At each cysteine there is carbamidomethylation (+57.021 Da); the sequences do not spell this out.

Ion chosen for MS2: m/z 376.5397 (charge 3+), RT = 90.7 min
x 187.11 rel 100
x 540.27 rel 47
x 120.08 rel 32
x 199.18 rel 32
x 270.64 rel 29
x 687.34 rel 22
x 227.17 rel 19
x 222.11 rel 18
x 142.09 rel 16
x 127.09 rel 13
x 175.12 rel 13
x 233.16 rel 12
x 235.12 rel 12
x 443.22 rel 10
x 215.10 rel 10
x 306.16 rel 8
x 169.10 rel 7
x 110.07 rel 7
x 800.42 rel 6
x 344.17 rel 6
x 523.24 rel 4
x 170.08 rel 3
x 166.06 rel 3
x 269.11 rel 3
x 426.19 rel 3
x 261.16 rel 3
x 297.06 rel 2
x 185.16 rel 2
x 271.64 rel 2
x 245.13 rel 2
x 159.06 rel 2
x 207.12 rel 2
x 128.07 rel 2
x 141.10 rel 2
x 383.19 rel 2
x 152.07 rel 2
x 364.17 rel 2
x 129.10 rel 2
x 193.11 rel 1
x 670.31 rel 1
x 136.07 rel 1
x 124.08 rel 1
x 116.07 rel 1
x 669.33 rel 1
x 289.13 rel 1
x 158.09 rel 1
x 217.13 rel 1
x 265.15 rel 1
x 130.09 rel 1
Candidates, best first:
1) DVILFPHMR (0.60)
2) DVLLFPHMR (0.35)
I/L variants: identical fragment masses.
Observed mass: 1126.597 Da
Peak identities for the leading candidate:
110.07  Imm-H
120.08  Imm-F
158.09  y1-NH3
175.12  y1
187.11  a2
199.18  internal IL-CO
207.12  internal PH-CO
215.10  b2
217.13  internal FP-CO
222.11  y3²⁺
227.17  internal IL
233.16  internal LF-CO
235.12  internal PH
245.13  internal FP
261.16  internal LF
269.11  internal HM
270.64  y4²⁺
289.13  y2-NH3
306.16  y2
344.17  y5²⁺
426.19  y3-NH3
443.22  y3
523.24  y4-NH3
540.27  y4
670.31  y5-NH3
687.34  y5
800.42  y6

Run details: The digest was prepared with trypsin. Acquisition details: instrument Q Exactive, fragmentation HCD.